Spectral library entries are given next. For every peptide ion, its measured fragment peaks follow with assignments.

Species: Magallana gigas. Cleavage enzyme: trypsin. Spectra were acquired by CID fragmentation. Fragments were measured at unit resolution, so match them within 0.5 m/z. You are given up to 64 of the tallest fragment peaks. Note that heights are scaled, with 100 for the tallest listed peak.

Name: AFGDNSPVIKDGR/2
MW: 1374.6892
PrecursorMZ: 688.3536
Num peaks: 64
232.17 83 y2
233.25 5
347.26 32 y3
392.89 9 y7++
447.34 9
448.31 6
460.29 7
475.35 36 y4
476.41 7 y4 M+1
484.57 14 y9-H2O++
493.50 61 y9++
551.09 12 y10++
557.35 9
570.74 13
574.33 5 b6-H2O
575.28 7 b6-NH3
579.60 73 y11++
588.45 26 y5
589.57 7 y5 M+1
592.24 7 b6
611.12 5
612.16 6
652.84 14 y12++
653.56 10
660.78 5
661.59 6
662.45 6
669.54 14 y6-H2O
670.29 19
671.08 55
673.52 5
678.87 34
679.73 100 prec-H2O++
680.64 10
724.95 4
737.42 6
754.41 5
759.01 5
762.61 6
763.55 6
764.62 5
771.43 8 b8-NH3
784.57 75 y7
785.59 23 y7 M+1
788.20 5
871.60 22 y8
872.61 10 y8 M+1
883.41 8 b9-H2O
884.39 15
885.46 6
901.41 11 b9
925.54 7
926.51 13
927.58 8
985.60 24 y9
986.66 9 y9 M+1
1029.40 5
1126.54 18 b11-H2O
1127.60 15
1140.67 6 y11-NH3
1144.56 98 b11
1145.59 46 b11 M+1
1157.60 13 y11
1158.72 7 y11 M+1
Estimated confidence: 99%

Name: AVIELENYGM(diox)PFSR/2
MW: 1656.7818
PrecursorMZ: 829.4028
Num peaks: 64
506.38 81 y4
669.40 27 y5
698.54 14
701.56 24
714.26 21
726.41 44 y6
735.45 18
743.54 17
753.41 15
754.20 38
758.03 33
763.71 23
764.80 22
765.65 14
770.70 18
772.96 16
775.12 15
784.78 31
785.73 17
788.58 23
792.73 31
794.02 17 y13++
796.73 39
797.86 67
798.86 36
800.01 26
801.78 17
802.64 32
805.95 33
806.83 23
807.67 76
808.74 42
809.87 19
810.89 85
811.64 100
812.53 27
813.48 29
814.54 58
815.44 25
816.44 58
817.11 16
817.77 82
819.88 73
820.56 34 prec-H2O++
876.95 16
881.76 15
882.99 16
893.36 17
903.47 15
915.44 15 b8-NH3
932.19 42
935.82 16
937.31 17
950.57 20
978.40 18
1003.71 25
1004.56 14
1023.96 17
1036.15 16
1122.55 19
1132.52 21 y9
1135.15 26
1152.31 89
1396.48 25
Estimated confidence: 90%